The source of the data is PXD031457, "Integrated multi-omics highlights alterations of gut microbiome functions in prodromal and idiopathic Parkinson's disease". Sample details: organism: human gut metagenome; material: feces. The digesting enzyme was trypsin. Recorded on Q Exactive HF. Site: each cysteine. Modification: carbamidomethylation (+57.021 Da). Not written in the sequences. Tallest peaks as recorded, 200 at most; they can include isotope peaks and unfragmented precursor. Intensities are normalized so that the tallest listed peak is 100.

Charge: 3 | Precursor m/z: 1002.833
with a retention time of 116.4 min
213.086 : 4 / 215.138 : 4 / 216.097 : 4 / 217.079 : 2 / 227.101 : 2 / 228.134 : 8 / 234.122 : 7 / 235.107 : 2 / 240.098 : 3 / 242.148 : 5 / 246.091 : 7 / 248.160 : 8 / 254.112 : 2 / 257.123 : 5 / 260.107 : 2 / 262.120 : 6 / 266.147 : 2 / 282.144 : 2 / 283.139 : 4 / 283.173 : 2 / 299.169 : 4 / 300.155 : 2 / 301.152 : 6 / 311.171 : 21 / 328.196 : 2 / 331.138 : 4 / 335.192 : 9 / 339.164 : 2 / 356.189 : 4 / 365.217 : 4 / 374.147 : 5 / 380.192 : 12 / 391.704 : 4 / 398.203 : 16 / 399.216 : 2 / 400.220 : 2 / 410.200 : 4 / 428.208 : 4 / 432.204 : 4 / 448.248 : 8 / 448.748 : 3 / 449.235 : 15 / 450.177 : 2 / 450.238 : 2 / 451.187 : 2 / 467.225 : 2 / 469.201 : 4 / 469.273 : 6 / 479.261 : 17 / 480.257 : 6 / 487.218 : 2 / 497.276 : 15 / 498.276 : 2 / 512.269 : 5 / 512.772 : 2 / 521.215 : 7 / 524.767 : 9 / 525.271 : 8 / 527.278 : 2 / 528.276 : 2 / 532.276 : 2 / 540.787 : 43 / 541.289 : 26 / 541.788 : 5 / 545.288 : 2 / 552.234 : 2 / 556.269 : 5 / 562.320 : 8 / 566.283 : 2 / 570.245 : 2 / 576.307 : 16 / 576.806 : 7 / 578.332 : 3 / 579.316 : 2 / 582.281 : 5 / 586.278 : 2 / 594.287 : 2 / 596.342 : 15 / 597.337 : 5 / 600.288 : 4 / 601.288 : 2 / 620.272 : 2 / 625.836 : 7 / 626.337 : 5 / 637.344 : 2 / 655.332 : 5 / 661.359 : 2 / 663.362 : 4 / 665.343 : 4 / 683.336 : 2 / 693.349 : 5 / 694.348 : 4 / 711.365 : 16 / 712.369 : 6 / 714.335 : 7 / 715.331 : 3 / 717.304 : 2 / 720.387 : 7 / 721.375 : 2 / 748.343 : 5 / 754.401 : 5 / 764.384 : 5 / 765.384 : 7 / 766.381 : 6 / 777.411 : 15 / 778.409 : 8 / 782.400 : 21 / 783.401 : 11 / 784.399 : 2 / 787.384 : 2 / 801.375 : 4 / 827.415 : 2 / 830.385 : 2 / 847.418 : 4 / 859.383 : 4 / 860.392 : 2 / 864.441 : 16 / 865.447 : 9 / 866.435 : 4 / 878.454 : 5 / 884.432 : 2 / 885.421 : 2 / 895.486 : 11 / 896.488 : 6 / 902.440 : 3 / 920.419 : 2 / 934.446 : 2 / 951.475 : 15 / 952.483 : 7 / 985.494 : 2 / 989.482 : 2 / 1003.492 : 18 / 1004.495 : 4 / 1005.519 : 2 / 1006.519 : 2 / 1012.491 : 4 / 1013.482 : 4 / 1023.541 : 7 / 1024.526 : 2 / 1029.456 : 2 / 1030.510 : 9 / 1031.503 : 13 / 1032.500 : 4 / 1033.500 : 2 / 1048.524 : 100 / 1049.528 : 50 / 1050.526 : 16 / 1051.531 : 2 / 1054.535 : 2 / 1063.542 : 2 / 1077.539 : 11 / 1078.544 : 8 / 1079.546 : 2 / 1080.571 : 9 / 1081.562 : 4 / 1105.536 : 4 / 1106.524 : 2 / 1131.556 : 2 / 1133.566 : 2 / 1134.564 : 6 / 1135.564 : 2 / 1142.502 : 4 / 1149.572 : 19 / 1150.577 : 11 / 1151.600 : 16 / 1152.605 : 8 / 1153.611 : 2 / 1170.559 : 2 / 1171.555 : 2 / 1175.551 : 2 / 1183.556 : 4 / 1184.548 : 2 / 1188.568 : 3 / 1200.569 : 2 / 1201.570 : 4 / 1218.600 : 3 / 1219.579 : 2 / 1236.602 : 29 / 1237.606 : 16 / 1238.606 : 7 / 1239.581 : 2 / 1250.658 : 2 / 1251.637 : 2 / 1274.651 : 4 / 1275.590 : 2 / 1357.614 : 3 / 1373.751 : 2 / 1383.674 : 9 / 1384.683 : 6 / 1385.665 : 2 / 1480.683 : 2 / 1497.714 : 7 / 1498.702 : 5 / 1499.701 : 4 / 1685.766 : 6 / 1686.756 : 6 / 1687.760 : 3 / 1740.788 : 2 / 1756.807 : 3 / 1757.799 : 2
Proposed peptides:
* PVNSVVDALQGAVAGMNFSTPSSGGTLNSTK - firm, 99%
Mods: none
Intensity explained: 66%
Bonds covered: 26 of 30
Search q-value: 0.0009
Residues whose order the peaks leave open: P1-N3, G15-M16, T30-K31
Interpreted peaks:
* 248.160 = y2
* 335.192 = y3
* 449.235 = y4
* 562.320 = y5
* 663.362 = y6
* 720.387 = y7
* 777.411 = y8
* 864.441 = y9
* 951.475 = y10
* 1048.524 = y11
* 524.767 = y11^2+
* 1149.572 = y12
* 1236.602 = y13
* 1383.674 = y14
* 1497.714 = y15
* 1685.766 = y17
* 1756.807 = y18
* 311.171 = b3
* 398.203 = b4
* 497.276 = b5
* 596.342 = b6
* 711.365 = b7
* 782.400 = b8
* 895.486 = b9
* 1023.541 = b10
* 1080.571 = b11
* 1151.600 = b12
* 1250.658 = b13
* 432.204 = y4-NH3
* 545.288 = y5-NH3
* 847.418 = y9-NH3
* 934.446 = y10-NH3
* 1030.510 = y11-H2O
* 1031.503 = y11-NH3
* 1131.556 = y12-H2O
* 566.283 = y12-H2O^2+
* 1218.600 = y13-H2O
* 1219.579 = y13-NH3
* 683.336 = y14-H2O^2+
* 1480.683 = y15-NH3
* 380.192 = b4-H2O
* 479.261 = b5-H2O
* 578.332 = b6-H2O
* 579.316 = b6-NH3
* 693.349 = b7-H2O
* 764.384 = b8-H2O
* 765.384 = b8-NH3
* 878.454 = b9-NH3
* 1063.542 = b11-NH3
* 1134.564 = b12-NH3
* 283.173 = a3
* 469.273 = a5
* 215.138 = int TL
* 216.097 = int GGT
* 228.134 = int LN
* 234.122 = int NF-CO
* 235.107 = int FS
* 242.148 = int LQ
* 246.091 = int MN
* 257.123 = int QGA
* 260.107 = int AGM
* 262.120 = int NF
* 283.139 = int VNS-H2O
* 299.169 = int LQG
* 300.155 = int DAL
* 301.152 = int VNS
* 374.147 = int AGMN
* 400.220 = int VNSV
* 450.177 = int GMNF
* 487.218 = int PSSGGT
* 450.238 = y4 M+1
* 498.276 = b5 M+1
* 525.271 = y11^2+ M+1
* 694.348 = b7-H2O M+1
* 712.369 = b7 M+1
* 766.381 = b8-NH3 M+1
* 778.409 = y8 M+1
* 783.401 = b8 M+1
* 784.399 = b8 M+2
* 865.447 = y9 M+1
* 896.488 = b9 M+1
* 952.483 = y10 M+1
* 1032.500 = y11-NH3 M+1
* 1033.500 = y11-NH3 M+2
* 1049.528 = y11 M+1
* 1050.526 = y11 M+2
* 1051.531 = y11 M+3
* 1135.564 = b12-NH3 M+1
* 1150.577 = y12 M+1
* 1152.605 = b12 M+1
* 1153.611 = b12 M+2
* 1237.606 = y13 M+1
* 1238.606 = y13 M+2
* 1384.683 = y14 M+1
* 1686.756 = y17 M+1
* 1687.760 = y17 M+2
* 1757.799 = y18 M+1